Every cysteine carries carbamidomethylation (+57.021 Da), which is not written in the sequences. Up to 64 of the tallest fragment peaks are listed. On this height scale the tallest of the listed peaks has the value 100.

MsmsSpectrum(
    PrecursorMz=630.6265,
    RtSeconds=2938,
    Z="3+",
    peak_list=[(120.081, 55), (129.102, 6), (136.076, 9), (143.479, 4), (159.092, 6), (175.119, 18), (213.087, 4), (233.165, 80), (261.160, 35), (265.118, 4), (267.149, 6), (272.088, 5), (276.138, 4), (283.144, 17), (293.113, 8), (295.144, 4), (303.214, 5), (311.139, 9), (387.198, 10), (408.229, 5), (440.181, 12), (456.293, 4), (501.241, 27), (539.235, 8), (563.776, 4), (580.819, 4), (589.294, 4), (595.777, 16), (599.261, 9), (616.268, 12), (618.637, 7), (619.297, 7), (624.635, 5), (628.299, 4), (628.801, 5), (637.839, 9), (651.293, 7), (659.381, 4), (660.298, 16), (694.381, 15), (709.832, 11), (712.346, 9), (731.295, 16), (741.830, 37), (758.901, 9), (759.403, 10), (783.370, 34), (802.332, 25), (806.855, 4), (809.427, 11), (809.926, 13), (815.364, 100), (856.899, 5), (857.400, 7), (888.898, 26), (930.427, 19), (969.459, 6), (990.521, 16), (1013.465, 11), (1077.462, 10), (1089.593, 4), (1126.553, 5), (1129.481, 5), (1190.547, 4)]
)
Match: LFFYEIM[Oxidation]KADDNPDR (prob. 0.99)
Mods: oxidation on M7
Formula: C85H124N20O27S
Calculated monoisotopic mass: 1888.8666 Da
Mass error: -4.7 ppm
Bonds covered: 13 of 14
Protein match: Condensin complex subunit 1 (dpy-28, Q9U2M1)
Residues: 932-946
Organism: Caenorhabditis elegans
Order not shown by the fragments: P13-D14
Ion assignments: y(1) (175.119), y(3) (387.198), y(4) (501.241), y(5) (616.268), y(6) (731.295), y(7) (802.332), y(8) (930.427), y(9) (1077.462), y(9) 2+ (539.235), y(10) (1190.547), y(10) 2+ (595.777), y(11) 2+ (660.298), y(12) 2+ (741.830), y(13) 2+ (815.364), y(14) 2+ (888.898), b(2) (261.160), b(3) (408.229), y(9)-CH4SO (1013.465), y(10)-CH4SO (1126.553), y(10)-CH4SO 2+ (563.776), y(11)-CH4SO 2+ (628.299), y(11)-H2O 2+ (651.293), y(12)-CH4SO 2+ (709.832), y(13)-CH4SO 2+ (783.370), y(13)-NH3 2+ (806.855), y(14)-CH4SO 2+ (856.899), b(10)-H2O 2+ (628.801), a(2) (233.165), int. PD (213.087), int. YE-CO (265.118), int. FF-CO (267.149), int. M[Oxidation]K (276.138), int. FY-CO (283.144), int. YE (293.113), int. FF (295.144), int. FY (311.139), int. FYE (440.181), F immonium (120.081), Y immonium (136.076), y(14)-CH4SO 2+ M+1 (857.400)

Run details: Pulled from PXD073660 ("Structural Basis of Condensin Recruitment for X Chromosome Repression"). Sampled organism(s): Caenorhabditis elegans. Recorded for this sample: treatment: BS3 cross-linking; dose: 0.5 mM BS3; extract: in-gel trypsin digest of cross-linked bands. Proteolysis: trypsin. MS/MS acquired on Orbitrap Ascend.